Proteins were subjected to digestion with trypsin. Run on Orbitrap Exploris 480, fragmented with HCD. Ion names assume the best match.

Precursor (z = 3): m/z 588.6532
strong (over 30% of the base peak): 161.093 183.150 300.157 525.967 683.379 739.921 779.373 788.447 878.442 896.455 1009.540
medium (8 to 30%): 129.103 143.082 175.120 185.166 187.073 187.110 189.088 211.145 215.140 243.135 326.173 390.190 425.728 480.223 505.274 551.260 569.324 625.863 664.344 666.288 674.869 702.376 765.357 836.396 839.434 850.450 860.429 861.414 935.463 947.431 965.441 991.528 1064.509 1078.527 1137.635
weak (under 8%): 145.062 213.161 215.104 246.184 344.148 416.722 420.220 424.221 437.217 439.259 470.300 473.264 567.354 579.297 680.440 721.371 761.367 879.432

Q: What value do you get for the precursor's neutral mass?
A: The value is 1762.938 Da, the product of (m/z − 1.00728) and 3.

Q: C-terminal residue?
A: R, arginine.

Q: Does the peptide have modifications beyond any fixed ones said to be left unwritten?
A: The answer is no.

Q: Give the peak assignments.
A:
* 175.120 = y1
* 702.376 = y5
* 839.434 = y6
* 420.220 = y6 2+
* 896.455 = y7
* 1009.540 = y8
* 505.274 = y8 2+
* 1137.635 = y9
* 569.324 = y9 2+
* 625.863 = y10 2+
* 683.379 = y11 2+
* 739.921 = y12 2+
* 788.447 = y13 2+
* 525.967 = y13 3+
* 189.088 = b2
* 879.432 = y7-NH3
* 674.869 = y11-NH3 2+
* 161.093 = a2
* 326.173 = internal-PLD
* 439.259 = internal-PLDL
* 470.300 = internal-LDLK
* 567.354 = internal-PLDLK
* 680.440 = internal-PLDLKL

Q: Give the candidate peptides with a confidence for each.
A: TSPLDLKLGHNNWLR, probability 90%